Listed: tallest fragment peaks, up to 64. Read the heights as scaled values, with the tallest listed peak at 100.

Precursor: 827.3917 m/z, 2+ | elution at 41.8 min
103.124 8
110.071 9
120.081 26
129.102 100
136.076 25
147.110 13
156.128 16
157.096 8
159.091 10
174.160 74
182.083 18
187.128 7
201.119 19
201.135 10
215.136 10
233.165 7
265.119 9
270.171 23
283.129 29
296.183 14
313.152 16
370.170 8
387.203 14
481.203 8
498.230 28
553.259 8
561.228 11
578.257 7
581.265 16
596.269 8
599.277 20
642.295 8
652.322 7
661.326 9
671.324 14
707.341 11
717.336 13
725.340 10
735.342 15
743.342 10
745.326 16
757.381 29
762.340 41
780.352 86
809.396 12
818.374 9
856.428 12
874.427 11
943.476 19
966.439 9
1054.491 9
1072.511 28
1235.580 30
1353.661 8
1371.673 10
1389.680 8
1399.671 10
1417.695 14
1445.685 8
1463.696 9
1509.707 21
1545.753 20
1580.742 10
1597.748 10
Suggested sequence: VTITESGWPSQGQTY
How sure: fairly high, 90%
Competing matches: none close
PTMs: none
Chemical formula: C73H108N18O26
Monoisotopic mass: 1652.7682 Da
Intensity explained: 34%
Backbone bonds with an ion: 6 of 14
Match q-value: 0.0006
Neutral mass: 1652.769 Da
Peptide ends: one end was not made by the enzyme
Order not shown by the fragments: V1-T2, I3-G7, P9-S10, Q11-Q13
Fragment annotation: y7 = 780.352, y7-H2O = 762.340, y2 = 283.129, int PSQGQ = 498.230, immonium Y = 136.076, int PSQGQT = 599.277, b2 = 201.119, y1 = 182.083, int PSQ = 313.152, b8-H2O = 856.428, b8 = 874.427, b13 = 1371.673, immonium W = 159.091, y8 = 966.439, prec-H2O++ = 818.374, y2-H2O = 265.119, int PSQG = 370.170, b13-H2O = 1353.661, y5 = 596.269, y5-H2O = 578.257

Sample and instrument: enzyme=trypsin.